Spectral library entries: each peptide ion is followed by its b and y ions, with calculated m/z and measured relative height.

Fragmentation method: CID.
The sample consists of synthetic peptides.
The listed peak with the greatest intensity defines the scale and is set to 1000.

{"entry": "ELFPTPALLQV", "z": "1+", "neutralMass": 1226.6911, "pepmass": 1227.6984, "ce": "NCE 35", "mz": [472.313, 588.303, 640.403, 741.451, 756.393, 838.503, 869.477, 982.561, 985.572, 1098.656, 1110.619], "intensity": [20, 10, 820, 30, 100, 1000, 340, 720, 870, 10, 680], "ion": ["y4", "b5", "y6", "y7", "b7", "y8", "b8", "b9", "y9", "y10", "b10"]}

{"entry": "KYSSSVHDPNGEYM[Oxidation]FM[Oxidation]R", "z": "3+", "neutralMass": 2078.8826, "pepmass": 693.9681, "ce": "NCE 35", "mz": [292.166, 390.164, 395.198, 452.712, 466.230, 469.223, 501.238, 540.218, 558.259, 586.770, 588.744, 616.258, 646.258, 651.291, 652.330, 714.787, 732.823, 764.321, 779.321, 789.389, 806.341, 807.837, 851.353, 894.869, 904.416, 908.364, 953.393, 965.386, 976.401, 1079.428, 1115.512, 1176.481, 1291.508], "intensity": [16, 33, 33, 197, 16, 33, 33, 16, 98, 66, 771, 82, 98, 262, 148, 131, 66, 16, 148, 98, 33, 33, 66, 426, 459, 49, 66, 115, 1000, 16, 16, 229, 33], "ion": ["b2", "y5(2+)", "b7(2+)", "b8(2+)", "b4", "y3", "b9(2+)", "y8(2+)", "b10(2+)", "b11(2+)", "y9(2+)", "y4", "y10(2+)", "b12(2+)", "b6", "y11(2+)", "b13(2+)", "y12(2+)", "y5", "b7", "b14(2+)", "y13(2+)", "y14(2+)", "y15(2+)", "b8", "y6", "b16(2+)", "y7", "y16(2+)", "y8", "b10", "y9", "y10"]}

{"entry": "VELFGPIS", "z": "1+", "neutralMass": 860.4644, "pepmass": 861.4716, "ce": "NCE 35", "mz": [316.187, 342.202, 373.208, 489.271, 520.277, 546.292, 633.361, 643.345, 756.429, 762.403], "intensity": [160, 40, 260, 60, 370, 120, 340, 80, 1000, 10], "ion": ["y3", "b3", "y4", "b4", "y5", "b5", "y6", "b6", "b7", "y7"]}

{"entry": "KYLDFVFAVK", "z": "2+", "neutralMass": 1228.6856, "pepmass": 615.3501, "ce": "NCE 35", "mz": [246.181, 292.166, 317.218, 405.250, 413.229, 457.245, 464.287, 492.763, 520.277, 542.297, 551.303, 563.355, 667.345, 710.424, 766.413, 825.451, 913.482, 938.535, 984.519, 1083.587, 1101.598], "intensity": [40, 60, 40, 40, 20, 30, 100, 30, 200, 30, 20, 80, 30, 370, 70, 390, 70, 780, 160, 230, 1000], "ion": ["y2", "b2", "y3", "b3", "y7(2+)", "b7(2+)", "y4", "b8(2+)", "b4", "b9(2+)", "y9(2+)", "y5", "b5", "y6", "b6", "y7", "b7", "y8", "b8", "b9", "y9"]}